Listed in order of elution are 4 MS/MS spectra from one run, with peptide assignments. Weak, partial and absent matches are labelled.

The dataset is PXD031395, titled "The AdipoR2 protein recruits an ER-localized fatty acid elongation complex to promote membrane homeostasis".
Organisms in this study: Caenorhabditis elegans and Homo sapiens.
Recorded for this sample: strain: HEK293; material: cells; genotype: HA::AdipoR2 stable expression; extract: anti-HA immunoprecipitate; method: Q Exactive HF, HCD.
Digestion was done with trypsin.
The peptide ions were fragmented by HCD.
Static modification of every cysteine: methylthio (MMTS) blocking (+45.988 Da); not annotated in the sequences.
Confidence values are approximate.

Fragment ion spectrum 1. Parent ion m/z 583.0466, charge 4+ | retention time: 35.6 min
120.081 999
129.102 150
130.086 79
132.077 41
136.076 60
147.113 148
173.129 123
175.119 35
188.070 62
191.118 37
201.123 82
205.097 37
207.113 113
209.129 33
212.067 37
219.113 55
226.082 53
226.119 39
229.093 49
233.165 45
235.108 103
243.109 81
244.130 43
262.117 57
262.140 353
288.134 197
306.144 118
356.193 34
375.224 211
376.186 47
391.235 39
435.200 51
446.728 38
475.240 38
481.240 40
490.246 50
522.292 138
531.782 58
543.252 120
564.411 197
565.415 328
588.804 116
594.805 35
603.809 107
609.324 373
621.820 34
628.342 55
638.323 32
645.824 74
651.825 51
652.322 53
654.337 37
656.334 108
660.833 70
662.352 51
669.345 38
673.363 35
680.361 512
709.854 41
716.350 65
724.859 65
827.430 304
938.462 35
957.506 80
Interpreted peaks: 147.11 [y1 +K] | 262.14 [y2 +D] | 375.22 [y3 +I] | 522.29 [y4 +F] | 609.32 [y5 +S] | 680.36 [y6 +A] | 827.43 [y7 +F] | 543.25 [b4] | 656.33 [b5 +I] | 652.32 [b15^3] | 129.10 [y1-18] | 130.09 [y1-17] | 244.13 [y2-18] | 662.35 [y6-18] | 938.46 [y8-17] | 638.32 [b5-18] | 621.82 [b9-18^2] | 628.34 [a5] | 173.13 [int(SL-28)] | 191.12 [int(FA-28)] | 201.12 [int(SL)] | 207.11 [int(SF-28)] | 219.11 [int(FA)] | 229.09 [int(NN)] | 235.11 [int(SF)] | 243.11 [int(NQ)] | 288.13 [int(FAS-18)] | 306.14 [int(FAS)] | 376.19 [int(FID)] | 120.08 [immonium F]
First choice: EREQIK(+162.05)SLNNQFASFIDK
Confidence: 90%
Precursor mass error: -1.1 ppm
Matched intensity: 69%
Bonds covered: 9 of 17

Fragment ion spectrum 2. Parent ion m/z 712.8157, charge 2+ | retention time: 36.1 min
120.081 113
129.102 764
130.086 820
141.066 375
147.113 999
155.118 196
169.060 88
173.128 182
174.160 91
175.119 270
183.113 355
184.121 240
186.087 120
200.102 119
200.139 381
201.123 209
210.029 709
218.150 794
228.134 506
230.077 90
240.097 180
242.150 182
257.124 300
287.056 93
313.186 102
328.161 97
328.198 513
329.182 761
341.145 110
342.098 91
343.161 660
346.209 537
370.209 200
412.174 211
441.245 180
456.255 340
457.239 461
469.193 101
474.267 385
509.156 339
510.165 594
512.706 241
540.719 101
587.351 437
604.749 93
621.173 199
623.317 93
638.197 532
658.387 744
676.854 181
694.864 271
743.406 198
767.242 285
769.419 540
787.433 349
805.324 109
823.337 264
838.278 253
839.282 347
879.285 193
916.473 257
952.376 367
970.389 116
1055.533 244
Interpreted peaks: none made
First choice: no peptide assigned

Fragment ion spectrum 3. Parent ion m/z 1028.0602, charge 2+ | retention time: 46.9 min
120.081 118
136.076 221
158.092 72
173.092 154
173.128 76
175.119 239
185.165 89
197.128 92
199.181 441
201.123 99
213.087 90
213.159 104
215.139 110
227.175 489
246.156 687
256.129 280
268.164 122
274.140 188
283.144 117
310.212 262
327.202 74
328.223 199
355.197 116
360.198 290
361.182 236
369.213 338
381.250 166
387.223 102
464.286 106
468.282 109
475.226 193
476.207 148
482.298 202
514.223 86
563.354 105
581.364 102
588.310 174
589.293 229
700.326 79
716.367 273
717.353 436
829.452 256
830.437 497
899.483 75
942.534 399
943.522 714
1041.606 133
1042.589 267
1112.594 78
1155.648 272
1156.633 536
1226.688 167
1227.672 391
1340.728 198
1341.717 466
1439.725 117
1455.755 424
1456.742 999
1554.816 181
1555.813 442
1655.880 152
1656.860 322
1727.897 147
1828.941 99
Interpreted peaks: 175.12 [y1 +R] | 246.16 [y2 +A] | 361.18 [y3 +N(+0.98)] | 476.21 [y4 +D] | 589.29 [y5 +I] | 717.35 [y6 +Q] | 830.44 [y7 +L] | 943.52 [y8 +L] | 1042.59 [y9 +V] | 1156.63 [y10 +N] | 1227.67 [y11 +A] | 1341.72 [y12 +N] | 1456.74 [y13 +D] | 1555.81 [y14 +V] | 1656.86 [y15 +T] | 1727.90 [y16 +A] | 1828.94 [y17 +T] | 227.18 [b2 +IL] | 328.22 [b3 +T] | 899.48 [b9] | 1112.59 [b11 +NV] | 158.09 [y1-17] | 700.33 [y6-17] | 1439.73 [y13-17] | 310.21 [b3-18] | 381.25 [b4-18] | 482.30 [b5-18] | 581.36 [b6-18] | 199.18 [a2] | 173.09 [int(TA)] | 173.13 [int(TV-28)] | 185.17 [int(VL-28)] | 197.13 [int(LT-18)] | 201.12 [int(TV)] | 213.16 [int(VL)] | 215.14 [int(LT)] | 256.13 [int(TAT-18)] | 274.14 [int(TAT)] | 327.20 [int(NVL)] | 387.22 [int(LTAT)]
First choice: ILTATVDNANVLLQIDN(+0.98)AR
Confidence: 95%
Precursor mass error: +2.5 ppm
Matched intensity: 69%
Bonds covered: 17 of 18

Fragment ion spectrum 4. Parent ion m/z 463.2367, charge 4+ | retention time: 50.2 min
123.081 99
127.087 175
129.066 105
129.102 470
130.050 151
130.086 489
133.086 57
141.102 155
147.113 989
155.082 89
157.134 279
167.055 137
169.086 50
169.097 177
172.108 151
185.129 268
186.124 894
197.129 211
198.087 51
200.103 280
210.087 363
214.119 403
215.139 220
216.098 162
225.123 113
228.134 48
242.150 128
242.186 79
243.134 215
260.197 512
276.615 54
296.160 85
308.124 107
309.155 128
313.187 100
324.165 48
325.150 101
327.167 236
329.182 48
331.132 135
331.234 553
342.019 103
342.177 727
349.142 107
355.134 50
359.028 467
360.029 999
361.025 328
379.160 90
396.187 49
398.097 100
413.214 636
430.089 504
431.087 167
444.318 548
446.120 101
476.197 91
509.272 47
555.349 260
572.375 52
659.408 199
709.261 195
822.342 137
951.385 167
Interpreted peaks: 147.11 [y1 +K] | 260.20 [y2 +L] | 331.23 [y3 +A] | 444.32 [y4 +L] | 572.38 [y5 +Q] | 659.41 [y6 +S] | 214.12 [b2 +NV] | 342.18 [b3 +Q] | 413.21 [b4 +A] | 129.10 [y1-18] | 130.09 [y1-17] | 242.19 [y2-18] | 555.35 [y5-17] | 324.17 [b3-18] | 325.15 [b3-17] | 396.19 [b4-17] | 509.27 [b5-17] | 186.12 [a2] | 157.13 [int(AL-28)] | 172.11 [int(QA-28)] | 185.13 [int(AL)] | 198.09 [int(QS-18)] | 200.10 [int(QA)] | 215.14 [int(IE-28)] | 216.10 [int(QS)] | 225.12 [int(IE-18)] | 228.13 [int(VQ)] | 242.15 [int(LQ)] | 243.13 [int(IE)] | 313.19 [int(QAL)] | 329.18 [int(LQS)]
First choice: NVQALEIELQSQLALK plus an iron(III) ion in place of three protons (+52.911 Da), site not determined
Confidence: 90%